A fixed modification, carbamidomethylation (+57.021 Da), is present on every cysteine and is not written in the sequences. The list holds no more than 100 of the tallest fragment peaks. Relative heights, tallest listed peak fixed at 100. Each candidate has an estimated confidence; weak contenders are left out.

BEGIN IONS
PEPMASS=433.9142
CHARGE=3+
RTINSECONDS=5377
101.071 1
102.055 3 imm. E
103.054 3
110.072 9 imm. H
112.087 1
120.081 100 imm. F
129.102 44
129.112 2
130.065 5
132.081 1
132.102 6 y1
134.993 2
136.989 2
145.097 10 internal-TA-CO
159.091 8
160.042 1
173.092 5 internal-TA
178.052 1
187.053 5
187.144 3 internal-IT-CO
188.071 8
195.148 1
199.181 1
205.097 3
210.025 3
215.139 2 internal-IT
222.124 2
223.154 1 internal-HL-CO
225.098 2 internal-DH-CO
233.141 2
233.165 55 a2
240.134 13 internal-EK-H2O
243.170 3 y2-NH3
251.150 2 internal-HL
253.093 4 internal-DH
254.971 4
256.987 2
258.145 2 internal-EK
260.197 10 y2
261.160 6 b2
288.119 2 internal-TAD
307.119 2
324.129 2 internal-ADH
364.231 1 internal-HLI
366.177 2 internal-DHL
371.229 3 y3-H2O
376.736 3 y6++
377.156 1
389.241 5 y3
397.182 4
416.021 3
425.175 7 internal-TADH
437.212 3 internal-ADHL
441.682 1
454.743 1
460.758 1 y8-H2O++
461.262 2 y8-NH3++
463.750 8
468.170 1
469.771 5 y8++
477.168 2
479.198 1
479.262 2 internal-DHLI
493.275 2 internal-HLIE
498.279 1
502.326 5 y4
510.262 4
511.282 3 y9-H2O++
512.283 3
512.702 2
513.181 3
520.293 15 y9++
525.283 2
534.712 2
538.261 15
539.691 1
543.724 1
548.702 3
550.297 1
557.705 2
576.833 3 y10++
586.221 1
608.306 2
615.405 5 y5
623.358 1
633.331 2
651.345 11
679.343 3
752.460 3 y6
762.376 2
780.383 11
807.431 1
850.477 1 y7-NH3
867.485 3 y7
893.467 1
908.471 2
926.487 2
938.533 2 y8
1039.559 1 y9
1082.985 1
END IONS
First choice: FITADHLIEKL
Reliability: very high, 99%
Modifications: none
Elemental formula: C61H98N14O17
Theoretical neutral mass: 1298.7234 Da
Matched intensity: 60%
Bond coverage: 10 of 10
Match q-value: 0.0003
Observed mass: 1298.721 Da
Order not fixed by the main ion series: none

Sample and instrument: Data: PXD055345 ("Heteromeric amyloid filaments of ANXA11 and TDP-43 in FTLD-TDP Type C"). The sample derives from Homo sapiens. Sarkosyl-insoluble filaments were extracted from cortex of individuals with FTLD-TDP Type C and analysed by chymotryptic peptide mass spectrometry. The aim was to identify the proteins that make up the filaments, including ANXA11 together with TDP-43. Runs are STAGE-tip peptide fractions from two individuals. Conditions of this sample: material: prefrontal cortex, sarkosyl-insoluble filament extract; clinical group: FTLD-TDP type C; extract: sarkosyl-insoluble, chymotrypsin digest; fraction: 1. Protein cleavage by chymotrypsin. Data were collected with HCD fragmentation on Q Exactive Plus.